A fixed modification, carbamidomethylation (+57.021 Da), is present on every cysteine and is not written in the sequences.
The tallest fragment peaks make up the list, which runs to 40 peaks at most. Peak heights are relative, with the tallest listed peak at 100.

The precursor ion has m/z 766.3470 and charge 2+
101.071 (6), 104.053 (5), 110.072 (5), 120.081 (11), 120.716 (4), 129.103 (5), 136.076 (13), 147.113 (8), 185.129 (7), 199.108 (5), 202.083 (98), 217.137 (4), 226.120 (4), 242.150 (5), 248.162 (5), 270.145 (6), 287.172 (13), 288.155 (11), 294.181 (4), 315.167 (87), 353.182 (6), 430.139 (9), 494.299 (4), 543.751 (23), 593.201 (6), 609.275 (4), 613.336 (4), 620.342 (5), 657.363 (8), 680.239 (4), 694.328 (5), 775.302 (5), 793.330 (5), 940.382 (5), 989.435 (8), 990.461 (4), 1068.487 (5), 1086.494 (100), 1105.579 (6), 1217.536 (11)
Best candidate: SNLMPGCDYSLFK
Confidence: 0.99
PTMs: only the fixed ones
Molecular formula: C67H102N16O21S2
Error: -3.4 ppm
Bond coverage: 8 of 12
Observed mass: 1530.679 Da
Cleavage: one end was not made by the enzyme
Matched peaks: 1086.49 y9 | 202.08 b2 | 315.17 b3 | 543.75 y9++ | 136.08 Imm-Y | 287.17 a3 | 1217.54 y10 | 120.08 Imm-F | 430.14 internal PGCD | 147.11 y1 | 989.44 y8 | 657.36 y5 | 593.20 internal PGCDY | 129.10 y1-H2O | 104.05 Imm-M | 1068.49 y9-H2O | 294.18 y2 | 494.30 y4 | 609.28 y10++ | 680.24 internal PGCDYS

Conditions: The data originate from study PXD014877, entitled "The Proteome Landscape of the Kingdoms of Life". Sample conditions: organism: Gallus gallus; fraction: high-pH fraction 7. Protein cleavage by trypsin. Spectra were recorded on Q Exactive using HCD fragmentation.